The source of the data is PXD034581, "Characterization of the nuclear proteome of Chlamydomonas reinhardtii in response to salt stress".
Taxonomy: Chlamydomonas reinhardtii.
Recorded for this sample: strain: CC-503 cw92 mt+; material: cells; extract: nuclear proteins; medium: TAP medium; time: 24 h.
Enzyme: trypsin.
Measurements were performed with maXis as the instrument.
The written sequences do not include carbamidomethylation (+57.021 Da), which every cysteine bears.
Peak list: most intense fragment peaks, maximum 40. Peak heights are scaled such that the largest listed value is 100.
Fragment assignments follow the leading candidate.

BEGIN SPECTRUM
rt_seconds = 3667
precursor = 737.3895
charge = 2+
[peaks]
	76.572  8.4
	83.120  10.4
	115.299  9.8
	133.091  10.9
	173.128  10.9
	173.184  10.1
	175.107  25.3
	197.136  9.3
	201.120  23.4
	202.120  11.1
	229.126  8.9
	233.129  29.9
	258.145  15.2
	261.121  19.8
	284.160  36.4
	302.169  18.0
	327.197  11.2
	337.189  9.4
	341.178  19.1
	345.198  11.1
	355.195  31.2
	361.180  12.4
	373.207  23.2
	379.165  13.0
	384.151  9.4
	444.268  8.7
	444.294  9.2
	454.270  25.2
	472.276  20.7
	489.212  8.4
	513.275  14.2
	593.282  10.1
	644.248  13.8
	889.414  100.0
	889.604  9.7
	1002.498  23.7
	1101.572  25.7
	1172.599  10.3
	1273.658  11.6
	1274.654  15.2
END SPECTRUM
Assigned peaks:
889.414: y7
1002.498: y8
1101.572: y9
1172.599: y10
1273.658: y11
201.120: b2
302.169: b3
373.207: b4
472.276: b5
229.126: y2-NH3
284.160: b3-H2O
355.195: b4-H2O
454.270: b5-H2O
173.128: a2
233.129: int(PY-CO)
261.121: int(PY)
384.151: int(YYG)
1274.654: y11 isotope
Best candidate: SITAVIPYYGYAR [probable, 90%]
Chemical formula: C70H104N16O19
Calculated mass: 1472.7664 Da
Precursor error: -1.3 ppm
Intensity explained: 63%
Bond coverage: 5 of 12
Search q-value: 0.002
Organism: Chlamydomonas reinhardtii
Observed mass: 1472.764 Da
Order not fixed by the main ion series: S1-I2, P7-R13